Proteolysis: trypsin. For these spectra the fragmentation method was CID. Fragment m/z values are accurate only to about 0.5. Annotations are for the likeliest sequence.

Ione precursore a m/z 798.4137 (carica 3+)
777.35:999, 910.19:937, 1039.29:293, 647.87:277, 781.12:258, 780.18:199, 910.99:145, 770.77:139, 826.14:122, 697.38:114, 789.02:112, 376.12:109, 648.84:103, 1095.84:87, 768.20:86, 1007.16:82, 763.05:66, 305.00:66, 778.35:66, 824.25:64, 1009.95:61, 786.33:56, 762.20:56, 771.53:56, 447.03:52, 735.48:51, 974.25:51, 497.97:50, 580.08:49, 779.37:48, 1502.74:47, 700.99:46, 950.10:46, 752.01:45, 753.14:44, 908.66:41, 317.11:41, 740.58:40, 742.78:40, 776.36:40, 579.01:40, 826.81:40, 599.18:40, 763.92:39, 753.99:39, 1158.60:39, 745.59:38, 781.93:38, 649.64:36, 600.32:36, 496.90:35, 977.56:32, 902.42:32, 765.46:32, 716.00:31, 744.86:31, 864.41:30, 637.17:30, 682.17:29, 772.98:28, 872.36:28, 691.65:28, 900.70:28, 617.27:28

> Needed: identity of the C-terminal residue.
It is lysine (K).

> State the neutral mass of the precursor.
Computed: 2392.219 Da. Method: (m/z − 1.00728) × 3.

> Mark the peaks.
y3 +IGK = 317.11, y12 = 1158.60, y16^2 = 777.35, y17^2 +P = 826.14, y19^2 +PA = 910.19, y20^2 +K = 974.25, y22^3 +AA = 697.38, b2 +(ac)-M(ox)D = 305.00, b3 +A = 376.12, b4 +A = 447.03, b18^2 = 864.41, b21^2 +YAD = 1039.29, b22^2 +I = 1095.84, y16-H2O^2 = 768.20, b16-NH3^2 or b16-H2O^2 = 770.77

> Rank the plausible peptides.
{"(ac)-M(ox)DAAKPAPAPARPAGPGLYADIGK": 0.99}